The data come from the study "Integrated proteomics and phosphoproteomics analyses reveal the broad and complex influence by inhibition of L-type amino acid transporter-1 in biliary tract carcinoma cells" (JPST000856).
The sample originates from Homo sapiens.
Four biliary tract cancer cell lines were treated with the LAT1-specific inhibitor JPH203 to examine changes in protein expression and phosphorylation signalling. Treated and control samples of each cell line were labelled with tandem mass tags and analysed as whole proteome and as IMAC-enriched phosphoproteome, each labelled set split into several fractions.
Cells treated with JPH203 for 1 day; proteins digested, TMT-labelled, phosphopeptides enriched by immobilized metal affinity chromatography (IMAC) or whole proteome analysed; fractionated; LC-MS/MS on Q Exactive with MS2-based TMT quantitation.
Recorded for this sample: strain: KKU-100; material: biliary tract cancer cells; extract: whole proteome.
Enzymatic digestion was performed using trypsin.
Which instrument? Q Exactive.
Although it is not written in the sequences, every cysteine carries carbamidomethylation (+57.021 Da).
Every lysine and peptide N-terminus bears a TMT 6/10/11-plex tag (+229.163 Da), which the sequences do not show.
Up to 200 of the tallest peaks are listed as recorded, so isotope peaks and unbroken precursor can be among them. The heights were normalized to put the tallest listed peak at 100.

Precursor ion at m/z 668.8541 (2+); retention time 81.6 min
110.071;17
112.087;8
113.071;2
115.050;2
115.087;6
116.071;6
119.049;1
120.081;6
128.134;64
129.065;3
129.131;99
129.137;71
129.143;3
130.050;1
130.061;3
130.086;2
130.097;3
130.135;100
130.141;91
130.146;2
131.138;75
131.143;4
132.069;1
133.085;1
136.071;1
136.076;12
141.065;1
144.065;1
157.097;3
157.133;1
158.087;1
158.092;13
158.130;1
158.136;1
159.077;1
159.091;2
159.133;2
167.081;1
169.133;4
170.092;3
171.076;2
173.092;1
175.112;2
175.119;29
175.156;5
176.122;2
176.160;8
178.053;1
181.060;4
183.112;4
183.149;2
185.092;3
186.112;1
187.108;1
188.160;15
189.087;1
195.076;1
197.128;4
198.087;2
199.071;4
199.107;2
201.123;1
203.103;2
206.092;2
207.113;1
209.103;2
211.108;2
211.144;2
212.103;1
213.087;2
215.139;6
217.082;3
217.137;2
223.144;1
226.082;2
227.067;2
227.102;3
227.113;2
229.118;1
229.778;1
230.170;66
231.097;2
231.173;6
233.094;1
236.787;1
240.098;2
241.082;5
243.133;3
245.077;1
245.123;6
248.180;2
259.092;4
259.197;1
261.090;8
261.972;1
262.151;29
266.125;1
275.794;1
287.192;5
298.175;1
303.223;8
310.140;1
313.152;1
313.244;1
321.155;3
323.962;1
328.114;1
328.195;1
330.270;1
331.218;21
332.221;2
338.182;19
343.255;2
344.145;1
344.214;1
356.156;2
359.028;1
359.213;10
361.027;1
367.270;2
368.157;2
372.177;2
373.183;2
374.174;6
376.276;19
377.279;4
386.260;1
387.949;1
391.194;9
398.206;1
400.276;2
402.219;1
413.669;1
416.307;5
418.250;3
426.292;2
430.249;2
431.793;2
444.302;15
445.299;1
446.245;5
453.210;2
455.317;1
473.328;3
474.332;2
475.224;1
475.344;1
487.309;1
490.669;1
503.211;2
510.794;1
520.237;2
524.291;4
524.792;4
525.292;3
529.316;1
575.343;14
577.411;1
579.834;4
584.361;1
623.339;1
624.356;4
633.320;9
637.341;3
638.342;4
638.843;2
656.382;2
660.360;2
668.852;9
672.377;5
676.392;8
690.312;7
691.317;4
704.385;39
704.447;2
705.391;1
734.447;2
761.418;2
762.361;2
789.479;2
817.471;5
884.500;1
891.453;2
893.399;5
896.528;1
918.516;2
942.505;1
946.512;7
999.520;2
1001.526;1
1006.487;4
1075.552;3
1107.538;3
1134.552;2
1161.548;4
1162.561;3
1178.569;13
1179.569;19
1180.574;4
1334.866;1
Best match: TIMEIEESR 0.99
Calculated monoisotopic mass: 1335.6907 Da | Intensity explained: 65% | Cleavages seen: 8 of 8 | Protein match: Inhibitor of Bruton tyrosine kinase (IBTK, Q9P2D0) | Location: 1124-1132 | Neutral mass: 1335.694 Da | Order not shown by the fragments: none
Fragment matches: imm(R-NH3) 112.087, reporter ion 128.134, reporter ion 129.131, reporter ion 129.137, reporter ion 129.143, reporter ion 130.135, reporter ion 130.141, reporter ion 130.146, reporter ion 131.138, reporter ion 131.143, y1-NH3 158.092, y1 175.119, y1+i 176.122, cleaved tag 230.170, cleaved tag+i 231.173, y2-NH3 245.123, y2 262.151, a1 303.223, b1 331.218, b1+i 332.221, int. EIE 372.177, y3-H2O 373.183, int. IME 374.174, y3 391.194, a2 416.307, b2-H2O 426.292, b2 444.302, y4-NH3 503.211, y4 520.237, b3 575.343, y5 633.320, prec²⁺ 668.852, a4 676.392, b4 704.385, b4+i 705.391, y6 762.361, a5 789.479, b5 817.471, y7 893.399, a6 918.516, b6 946.512, y8 1006.487, b7 1075.552